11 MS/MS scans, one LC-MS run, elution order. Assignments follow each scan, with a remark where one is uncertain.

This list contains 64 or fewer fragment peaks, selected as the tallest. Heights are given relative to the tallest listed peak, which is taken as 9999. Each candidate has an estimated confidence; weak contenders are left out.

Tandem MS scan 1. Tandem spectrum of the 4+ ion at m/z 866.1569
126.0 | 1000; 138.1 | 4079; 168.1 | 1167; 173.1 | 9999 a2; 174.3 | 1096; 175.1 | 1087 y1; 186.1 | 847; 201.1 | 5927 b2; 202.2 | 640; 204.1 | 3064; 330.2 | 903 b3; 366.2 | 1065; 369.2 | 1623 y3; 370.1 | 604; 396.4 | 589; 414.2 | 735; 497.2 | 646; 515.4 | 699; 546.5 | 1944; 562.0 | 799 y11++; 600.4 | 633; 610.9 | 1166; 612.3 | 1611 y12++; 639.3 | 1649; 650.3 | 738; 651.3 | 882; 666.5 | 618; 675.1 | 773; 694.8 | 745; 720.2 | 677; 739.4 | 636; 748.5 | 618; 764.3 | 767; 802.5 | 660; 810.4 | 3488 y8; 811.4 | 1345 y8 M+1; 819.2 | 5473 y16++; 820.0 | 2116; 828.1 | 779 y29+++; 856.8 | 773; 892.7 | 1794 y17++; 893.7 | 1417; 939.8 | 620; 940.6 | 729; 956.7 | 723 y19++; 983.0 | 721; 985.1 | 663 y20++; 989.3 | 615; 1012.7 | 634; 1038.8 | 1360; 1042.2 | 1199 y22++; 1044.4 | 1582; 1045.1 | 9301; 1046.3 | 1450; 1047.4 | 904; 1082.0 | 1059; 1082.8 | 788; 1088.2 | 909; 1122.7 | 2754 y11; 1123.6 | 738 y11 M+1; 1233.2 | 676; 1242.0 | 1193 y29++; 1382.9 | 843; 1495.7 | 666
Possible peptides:
1. SLEPAENTHGGGGGGGGGGGAFPTSQTPSKPASADGHR picked at isotope +1 | fairly confident
Matched intensity: 43%
Measured neutral mass: 3460.598 Da (M+1 peak)
Stretches of unproven order: S1-L2, P4-H9, G20-A21, P23-Q26, P28-K30, P31-D35, G36-H37

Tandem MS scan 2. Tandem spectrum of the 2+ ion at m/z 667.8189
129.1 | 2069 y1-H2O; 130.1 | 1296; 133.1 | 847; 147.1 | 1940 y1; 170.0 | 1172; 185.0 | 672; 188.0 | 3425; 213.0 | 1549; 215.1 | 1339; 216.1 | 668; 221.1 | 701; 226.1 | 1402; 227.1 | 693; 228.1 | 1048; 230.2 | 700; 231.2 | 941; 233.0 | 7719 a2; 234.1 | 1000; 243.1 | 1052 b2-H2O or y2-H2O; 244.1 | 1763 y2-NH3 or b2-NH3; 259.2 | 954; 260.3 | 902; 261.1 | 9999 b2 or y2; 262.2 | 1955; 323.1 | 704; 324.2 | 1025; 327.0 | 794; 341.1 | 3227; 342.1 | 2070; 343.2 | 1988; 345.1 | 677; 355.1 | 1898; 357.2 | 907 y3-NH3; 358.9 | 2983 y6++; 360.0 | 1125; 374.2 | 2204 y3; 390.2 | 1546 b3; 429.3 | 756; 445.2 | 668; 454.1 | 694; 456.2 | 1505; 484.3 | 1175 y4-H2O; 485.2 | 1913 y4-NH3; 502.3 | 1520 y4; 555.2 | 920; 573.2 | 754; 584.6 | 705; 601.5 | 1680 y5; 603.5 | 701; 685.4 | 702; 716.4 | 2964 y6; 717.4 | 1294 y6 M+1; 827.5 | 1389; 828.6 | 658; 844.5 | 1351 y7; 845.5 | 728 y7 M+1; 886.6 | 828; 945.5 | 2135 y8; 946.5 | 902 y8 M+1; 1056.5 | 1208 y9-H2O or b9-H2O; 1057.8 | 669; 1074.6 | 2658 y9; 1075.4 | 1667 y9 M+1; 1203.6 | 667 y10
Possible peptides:
1. MEETQN(deam)VQLNK | confident
Error: +3.6 ppm
Matched intensity: 54%
Measured neutral mass: 1333.623 Da
Stretches of unproven order: L9-N10

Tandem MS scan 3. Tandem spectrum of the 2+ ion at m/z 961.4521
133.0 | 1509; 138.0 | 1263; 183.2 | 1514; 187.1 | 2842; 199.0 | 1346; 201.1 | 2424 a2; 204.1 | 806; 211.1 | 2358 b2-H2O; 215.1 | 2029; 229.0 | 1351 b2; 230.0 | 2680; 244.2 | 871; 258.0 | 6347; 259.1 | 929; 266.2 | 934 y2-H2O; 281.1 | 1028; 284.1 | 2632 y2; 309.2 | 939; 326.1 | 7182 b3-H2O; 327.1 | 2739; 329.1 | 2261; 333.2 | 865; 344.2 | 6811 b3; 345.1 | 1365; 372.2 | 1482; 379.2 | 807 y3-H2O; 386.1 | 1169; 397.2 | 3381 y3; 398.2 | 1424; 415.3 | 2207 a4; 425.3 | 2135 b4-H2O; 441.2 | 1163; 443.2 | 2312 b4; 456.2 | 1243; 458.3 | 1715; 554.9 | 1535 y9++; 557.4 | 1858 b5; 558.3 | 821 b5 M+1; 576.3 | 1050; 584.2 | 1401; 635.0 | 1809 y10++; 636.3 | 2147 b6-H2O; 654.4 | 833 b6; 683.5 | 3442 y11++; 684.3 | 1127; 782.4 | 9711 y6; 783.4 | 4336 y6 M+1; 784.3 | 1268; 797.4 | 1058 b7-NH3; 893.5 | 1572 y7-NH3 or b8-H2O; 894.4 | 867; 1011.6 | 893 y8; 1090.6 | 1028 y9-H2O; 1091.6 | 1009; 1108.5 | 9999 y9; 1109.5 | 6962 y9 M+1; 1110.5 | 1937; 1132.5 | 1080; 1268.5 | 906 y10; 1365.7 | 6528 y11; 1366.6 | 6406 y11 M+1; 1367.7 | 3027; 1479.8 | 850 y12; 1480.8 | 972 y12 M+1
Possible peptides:
1. EVN(deam)VNPC(cam)PTQPC(cam)QLHK | confident
Error: +3.9 ppm
Matched intensity: 65%
Measured neutral mass: 1920.890 Da
Stretches of unproven order: E1-V2, T9-Q10, P11-Q13, H15-K16

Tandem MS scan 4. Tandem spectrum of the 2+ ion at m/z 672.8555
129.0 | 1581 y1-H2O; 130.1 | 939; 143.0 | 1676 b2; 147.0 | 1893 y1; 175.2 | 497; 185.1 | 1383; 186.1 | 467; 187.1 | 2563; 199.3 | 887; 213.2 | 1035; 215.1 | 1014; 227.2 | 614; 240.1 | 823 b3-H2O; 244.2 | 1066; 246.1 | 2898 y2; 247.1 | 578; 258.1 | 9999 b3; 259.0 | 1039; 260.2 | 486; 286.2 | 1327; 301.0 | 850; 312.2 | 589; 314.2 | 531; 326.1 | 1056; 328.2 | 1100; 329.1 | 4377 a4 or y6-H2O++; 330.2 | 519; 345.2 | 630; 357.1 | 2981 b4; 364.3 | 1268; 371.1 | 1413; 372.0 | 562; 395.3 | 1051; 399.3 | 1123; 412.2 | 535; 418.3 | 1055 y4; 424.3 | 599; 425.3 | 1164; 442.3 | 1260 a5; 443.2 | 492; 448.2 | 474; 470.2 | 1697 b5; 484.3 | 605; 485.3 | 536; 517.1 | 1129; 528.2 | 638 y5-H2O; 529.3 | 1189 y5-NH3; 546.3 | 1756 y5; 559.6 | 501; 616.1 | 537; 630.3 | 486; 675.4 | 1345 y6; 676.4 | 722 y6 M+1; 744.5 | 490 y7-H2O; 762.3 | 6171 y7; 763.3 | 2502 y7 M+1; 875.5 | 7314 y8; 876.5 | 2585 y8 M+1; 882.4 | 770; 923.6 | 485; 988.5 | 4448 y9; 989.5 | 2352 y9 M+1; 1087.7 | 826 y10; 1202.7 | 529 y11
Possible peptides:
1. AAN(deam)VLLSEQGDVK | confident
Error: +2.4 ppm
Matched intensity: 66%
Measured neutral mass: 1343.696 Da
Stretches of unproven order: G10-D11

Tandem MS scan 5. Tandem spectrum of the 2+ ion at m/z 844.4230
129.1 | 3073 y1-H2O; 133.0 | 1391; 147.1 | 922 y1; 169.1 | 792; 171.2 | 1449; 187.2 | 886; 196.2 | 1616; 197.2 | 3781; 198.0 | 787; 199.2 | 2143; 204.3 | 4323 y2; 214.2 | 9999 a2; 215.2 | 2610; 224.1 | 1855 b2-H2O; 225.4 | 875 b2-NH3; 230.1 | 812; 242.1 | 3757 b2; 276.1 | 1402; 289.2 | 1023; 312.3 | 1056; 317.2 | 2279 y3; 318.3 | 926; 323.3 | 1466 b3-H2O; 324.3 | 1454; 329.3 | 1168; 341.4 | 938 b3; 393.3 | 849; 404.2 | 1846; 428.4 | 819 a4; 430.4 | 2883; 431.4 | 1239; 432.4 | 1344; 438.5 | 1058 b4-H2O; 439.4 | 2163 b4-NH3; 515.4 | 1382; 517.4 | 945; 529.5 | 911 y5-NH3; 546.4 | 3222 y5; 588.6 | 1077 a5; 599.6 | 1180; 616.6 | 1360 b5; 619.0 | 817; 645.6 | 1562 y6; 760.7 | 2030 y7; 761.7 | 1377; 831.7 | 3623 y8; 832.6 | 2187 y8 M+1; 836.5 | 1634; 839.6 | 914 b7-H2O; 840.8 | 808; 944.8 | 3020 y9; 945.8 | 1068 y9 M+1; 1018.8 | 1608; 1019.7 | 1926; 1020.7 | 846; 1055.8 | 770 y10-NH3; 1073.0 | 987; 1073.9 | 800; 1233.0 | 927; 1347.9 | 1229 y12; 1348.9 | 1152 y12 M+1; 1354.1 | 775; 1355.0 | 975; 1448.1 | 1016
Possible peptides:
1. QIVDC(cam)QLADVN(deam)NIGK | tentative
2. QIVDC(cam)QLADVNN(deam)IGK | tentative
These differ only in where the modification sits.
Measured neutral mass: 1686.831 Da

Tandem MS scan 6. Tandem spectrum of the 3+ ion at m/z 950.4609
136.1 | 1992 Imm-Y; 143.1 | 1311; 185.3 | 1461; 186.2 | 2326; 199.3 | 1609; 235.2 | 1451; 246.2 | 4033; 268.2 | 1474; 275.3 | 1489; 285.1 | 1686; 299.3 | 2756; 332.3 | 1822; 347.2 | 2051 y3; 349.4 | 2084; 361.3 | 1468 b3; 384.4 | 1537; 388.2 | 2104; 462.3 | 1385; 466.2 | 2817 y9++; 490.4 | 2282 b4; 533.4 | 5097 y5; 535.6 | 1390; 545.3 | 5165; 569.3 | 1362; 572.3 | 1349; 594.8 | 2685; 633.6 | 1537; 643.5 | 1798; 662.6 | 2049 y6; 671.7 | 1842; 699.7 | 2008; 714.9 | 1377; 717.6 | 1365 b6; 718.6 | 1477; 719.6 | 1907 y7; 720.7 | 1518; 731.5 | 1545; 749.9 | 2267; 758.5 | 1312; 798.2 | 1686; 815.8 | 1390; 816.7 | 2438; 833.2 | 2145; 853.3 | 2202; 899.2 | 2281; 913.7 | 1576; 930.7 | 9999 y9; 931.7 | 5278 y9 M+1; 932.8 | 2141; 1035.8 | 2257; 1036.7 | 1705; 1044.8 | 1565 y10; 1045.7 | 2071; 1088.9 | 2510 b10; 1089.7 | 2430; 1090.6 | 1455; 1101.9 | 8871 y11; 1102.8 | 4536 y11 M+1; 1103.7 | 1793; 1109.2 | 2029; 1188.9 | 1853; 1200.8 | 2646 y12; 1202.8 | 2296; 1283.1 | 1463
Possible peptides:
1. C(cam)ISEVQASNVVLGQYVGNPNGEGEATR picked at isotope +1 | fairly confident
Matched intensity: 38%
Species: Sus scrofa
Measured neutral mass: 2848.361 Da (M+1 peak)
Stretches of unproven order: C1-S3, V5-Q6, A7-V10, V11-Y15, P19-N20, G23-E24, A25-R27

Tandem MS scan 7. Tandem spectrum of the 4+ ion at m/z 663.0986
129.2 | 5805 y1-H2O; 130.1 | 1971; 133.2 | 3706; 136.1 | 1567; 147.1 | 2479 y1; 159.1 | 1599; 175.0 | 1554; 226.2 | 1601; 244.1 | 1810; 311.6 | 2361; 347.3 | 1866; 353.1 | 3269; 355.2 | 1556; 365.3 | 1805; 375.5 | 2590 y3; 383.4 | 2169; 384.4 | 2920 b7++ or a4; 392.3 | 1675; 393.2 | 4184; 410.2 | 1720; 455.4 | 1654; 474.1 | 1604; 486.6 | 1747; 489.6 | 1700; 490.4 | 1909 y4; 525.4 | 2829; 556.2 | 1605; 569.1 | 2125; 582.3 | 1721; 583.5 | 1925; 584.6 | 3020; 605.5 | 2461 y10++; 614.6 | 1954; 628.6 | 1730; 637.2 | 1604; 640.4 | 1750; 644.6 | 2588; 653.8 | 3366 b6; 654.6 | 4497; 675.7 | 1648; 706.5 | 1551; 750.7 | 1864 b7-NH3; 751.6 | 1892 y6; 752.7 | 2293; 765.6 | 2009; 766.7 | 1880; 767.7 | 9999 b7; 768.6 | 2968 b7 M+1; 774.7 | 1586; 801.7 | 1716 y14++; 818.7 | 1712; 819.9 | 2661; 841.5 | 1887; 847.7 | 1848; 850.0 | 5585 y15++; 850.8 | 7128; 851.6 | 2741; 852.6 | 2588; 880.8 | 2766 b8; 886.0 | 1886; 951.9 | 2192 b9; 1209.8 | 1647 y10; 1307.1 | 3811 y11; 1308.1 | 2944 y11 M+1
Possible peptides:
1. KPADLQNLAPGTHPPFITFNN(deam)EVK | tentative
2. KPADLQNLAPGTHPPFITFN(deam)NEVK | doubtful
These differ only in where the modification sits.
Species: Sus scrofa
Measured neutral mass: 2648.365 Da

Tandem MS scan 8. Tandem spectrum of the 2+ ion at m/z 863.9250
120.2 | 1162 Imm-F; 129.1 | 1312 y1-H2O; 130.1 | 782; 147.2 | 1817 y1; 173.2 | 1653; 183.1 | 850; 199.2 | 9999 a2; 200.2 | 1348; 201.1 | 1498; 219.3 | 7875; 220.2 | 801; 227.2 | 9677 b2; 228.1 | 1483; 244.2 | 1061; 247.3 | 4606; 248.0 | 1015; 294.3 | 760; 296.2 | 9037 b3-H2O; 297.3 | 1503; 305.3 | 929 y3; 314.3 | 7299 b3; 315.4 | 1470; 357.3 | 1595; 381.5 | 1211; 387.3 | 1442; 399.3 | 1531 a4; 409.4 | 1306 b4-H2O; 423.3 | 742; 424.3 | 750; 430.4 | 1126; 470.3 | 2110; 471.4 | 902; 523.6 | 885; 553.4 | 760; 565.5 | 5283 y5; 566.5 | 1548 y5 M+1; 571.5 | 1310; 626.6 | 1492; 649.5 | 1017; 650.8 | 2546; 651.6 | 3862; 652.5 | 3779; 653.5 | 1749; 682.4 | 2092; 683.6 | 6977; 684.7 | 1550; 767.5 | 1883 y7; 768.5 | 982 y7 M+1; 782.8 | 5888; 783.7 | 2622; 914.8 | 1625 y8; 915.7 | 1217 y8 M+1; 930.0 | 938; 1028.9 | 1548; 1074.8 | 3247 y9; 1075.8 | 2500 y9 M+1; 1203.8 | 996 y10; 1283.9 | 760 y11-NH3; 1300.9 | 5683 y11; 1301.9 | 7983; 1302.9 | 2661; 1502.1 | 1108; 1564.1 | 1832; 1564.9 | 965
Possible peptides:
1. IISLPEC(cam)FN(deam)SPYGTK | confident
Error: +4.1 ppm
Matched intensity: 44%
Measured neutral mass: 1725.835 Da
Stretches of unproven order: N9-S10, P11-Y12, G13-T14

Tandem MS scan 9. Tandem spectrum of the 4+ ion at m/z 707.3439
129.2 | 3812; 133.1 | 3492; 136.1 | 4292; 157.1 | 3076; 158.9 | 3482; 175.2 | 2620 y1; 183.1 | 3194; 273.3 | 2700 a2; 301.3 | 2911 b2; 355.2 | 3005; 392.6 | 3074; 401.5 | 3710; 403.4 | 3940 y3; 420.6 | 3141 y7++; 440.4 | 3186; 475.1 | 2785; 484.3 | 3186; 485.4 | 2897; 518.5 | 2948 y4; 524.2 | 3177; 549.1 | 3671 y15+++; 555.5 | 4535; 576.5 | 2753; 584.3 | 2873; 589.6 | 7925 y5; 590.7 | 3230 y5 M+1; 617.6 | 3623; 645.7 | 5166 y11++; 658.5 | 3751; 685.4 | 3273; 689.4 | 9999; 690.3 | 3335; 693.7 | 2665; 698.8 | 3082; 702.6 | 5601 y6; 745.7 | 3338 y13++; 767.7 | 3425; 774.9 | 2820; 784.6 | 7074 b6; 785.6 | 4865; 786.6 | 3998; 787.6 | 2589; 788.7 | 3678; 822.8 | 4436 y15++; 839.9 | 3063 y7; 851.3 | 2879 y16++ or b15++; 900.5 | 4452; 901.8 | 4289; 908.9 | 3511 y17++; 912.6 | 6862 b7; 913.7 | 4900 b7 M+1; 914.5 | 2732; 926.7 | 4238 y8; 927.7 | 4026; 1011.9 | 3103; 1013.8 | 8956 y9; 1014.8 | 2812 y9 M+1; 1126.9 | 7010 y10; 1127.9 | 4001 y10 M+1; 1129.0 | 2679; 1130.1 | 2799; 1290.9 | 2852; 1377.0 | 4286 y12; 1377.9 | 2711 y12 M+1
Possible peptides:
1. NWRDPDQVDGPGLSYLSSHIAN(deam)VER | confident
Error: +3.4 ppm
Matched intensity: 46%
Measured neutral mass: 2825.346 Da
Stretches of unproven order: N1-W2, R3-D6, D9-G10, P11-G12, V23-E24

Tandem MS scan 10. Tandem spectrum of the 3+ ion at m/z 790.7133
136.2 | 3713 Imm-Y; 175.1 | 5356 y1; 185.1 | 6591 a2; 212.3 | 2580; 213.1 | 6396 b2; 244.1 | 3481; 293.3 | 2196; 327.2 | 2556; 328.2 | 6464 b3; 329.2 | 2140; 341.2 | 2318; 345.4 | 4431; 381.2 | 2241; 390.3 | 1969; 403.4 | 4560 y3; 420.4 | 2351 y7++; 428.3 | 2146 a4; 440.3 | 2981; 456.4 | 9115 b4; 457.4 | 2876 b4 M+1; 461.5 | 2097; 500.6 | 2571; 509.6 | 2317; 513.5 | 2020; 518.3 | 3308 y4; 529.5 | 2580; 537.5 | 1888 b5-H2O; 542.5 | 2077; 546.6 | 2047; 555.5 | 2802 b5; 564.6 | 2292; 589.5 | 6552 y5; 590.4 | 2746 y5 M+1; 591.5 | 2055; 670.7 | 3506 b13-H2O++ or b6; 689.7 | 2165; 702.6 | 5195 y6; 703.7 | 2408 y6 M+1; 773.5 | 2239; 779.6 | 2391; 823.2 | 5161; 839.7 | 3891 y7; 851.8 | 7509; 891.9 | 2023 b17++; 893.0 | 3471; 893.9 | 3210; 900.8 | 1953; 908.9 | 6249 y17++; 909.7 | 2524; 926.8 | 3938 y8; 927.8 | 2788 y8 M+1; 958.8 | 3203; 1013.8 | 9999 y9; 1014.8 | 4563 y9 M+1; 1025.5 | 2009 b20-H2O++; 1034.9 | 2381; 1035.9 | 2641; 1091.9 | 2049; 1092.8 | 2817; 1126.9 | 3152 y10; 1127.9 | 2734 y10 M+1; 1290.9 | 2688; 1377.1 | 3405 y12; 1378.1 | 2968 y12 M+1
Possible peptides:
1. DPDQVDGPGLSYLSSHIAN(deam)VER | confident
Error: +1.9 ppm
Matched intensity: 57%
Measured neutral mass: 2369.118 Da
Stretches of unproven order: D1-P2, D6-L10, S11-Y12, V20-E21

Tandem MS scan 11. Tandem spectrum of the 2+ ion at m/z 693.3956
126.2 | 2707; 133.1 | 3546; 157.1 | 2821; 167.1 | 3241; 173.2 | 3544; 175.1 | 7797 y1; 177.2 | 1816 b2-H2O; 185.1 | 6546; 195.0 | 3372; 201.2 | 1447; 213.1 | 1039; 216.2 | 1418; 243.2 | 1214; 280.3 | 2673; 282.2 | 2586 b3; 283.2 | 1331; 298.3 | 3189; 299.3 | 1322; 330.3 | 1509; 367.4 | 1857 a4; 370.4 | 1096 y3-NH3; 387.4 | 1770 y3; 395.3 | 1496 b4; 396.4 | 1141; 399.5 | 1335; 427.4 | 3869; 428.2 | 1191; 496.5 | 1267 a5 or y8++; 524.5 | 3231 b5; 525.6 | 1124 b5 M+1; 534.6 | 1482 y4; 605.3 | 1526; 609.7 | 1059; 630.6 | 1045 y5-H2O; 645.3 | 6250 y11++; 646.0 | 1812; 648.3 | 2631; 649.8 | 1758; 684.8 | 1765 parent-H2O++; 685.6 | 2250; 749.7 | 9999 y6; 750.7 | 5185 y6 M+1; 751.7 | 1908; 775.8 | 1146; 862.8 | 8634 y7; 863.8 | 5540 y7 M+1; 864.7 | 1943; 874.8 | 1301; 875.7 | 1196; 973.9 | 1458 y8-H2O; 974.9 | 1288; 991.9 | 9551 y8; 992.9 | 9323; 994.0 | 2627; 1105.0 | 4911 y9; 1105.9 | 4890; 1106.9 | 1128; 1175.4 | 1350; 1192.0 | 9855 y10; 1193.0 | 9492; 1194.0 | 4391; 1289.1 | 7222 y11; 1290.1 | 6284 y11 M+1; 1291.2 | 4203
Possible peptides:
1. PPSIELTNFLVR | confident
Error: +3.7 ppm
Matched intensity: 49%
Measured neutral mass: 1384.777 Da
Stretches of unproven order: T7-N8, L10-V11

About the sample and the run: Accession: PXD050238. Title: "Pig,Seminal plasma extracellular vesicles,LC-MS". Sample organism: Sus scrofa domesticus. Proteomics of seminal plasma extracellular vesicles from boars with extremely high or low sperm motility, to find protein biomarkers related to sperm motility. Twelve boars were studied, six per motility group. Conditions of this sample: strain: Yorkshire; material: seminal plasma extracellular vesicles; extract: ultracentrifugation-isolated vesicles, urea lysis, FASP trypsin digest. Digestion enzyme: trypsin. Which instrument and fragmentation? Orbitrap Fusion and HCD. MS2 resolution: low (0.5 m/z tolerance).